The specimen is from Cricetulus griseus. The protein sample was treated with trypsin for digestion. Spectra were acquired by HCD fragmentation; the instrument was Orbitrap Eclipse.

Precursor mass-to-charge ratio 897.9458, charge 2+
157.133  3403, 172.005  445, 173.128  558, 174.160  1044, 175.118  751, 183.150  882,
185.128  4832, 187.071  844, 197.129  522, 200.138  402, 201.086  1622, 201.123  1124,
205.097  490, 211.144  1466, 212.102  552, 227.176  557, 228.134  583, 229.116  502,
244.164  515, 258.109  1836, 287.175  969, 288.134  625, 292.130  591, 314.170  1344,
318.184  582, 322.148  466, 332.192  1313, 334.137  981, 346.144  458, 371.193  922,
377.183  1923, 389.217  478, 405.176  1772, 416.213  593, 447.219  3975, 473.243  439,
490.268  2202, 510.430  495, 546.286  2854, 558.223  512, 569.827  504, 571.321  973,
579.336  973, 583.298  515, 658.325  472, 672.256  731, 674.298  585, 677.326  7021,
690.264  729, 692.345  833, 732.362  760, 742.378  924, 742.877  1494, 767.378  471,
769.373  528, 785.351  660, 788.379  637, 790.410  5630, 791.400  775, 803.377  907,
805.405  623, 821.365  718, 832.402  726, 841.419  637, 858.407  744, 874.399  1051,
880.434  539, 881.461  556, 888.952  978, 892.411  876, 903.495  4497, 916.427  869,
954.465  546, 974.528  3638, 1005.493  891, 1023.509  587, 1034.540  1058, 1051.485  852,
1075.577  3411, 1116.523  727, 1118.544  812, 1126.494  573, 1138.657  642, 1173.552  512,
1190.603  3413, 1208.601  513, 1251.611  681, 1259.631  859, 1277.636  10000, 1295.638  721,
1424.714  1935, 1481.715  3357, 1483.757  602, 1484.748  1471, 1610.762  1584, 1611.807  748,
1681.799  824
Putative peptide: IAEGFSDTALIMVDNAK
Probability: 0.99
Modifications: none
Elemental formula: C78H127N19O27S
Theoretical neutral mass: 1793.8870 Da
Mass error: -5.5 ppm
Explained intensity: 63%
Order not shown by the fragments: N15-K17
Peak labels: 157.13 a2; 185.13 b2; 187.07 internal-EG; 200.14 y2-H2O; 201.09 internal-AE; 201.12 y2-NH3; 205.10 internal-GF; 227.18 internal-LI; 258.11 internal-AEG; 292.13 internal-GFS; 314.17 b3; 332.19 y3; 334.14 internal-EGF; 346.14 internal-MVD; 371.19 b4; 405.18 internal-AEGF; 447.22 y4; 546.29 y5; 677.33 y6; 732.36 y14-H2O^2+; 790.41 y7; 821.37 b8; 832.40 y16-H2O^2+; 874.40 b9-H2O; 903.50 y8; 974.53 y9; 1005.49 b10; 1075.58 y10; 1190.60 y11; 1259.63 y12-H2O; 1277.64 y12; 1424.71 y13; 1481.72 y14; 1610.76 y15; 1681.80 y16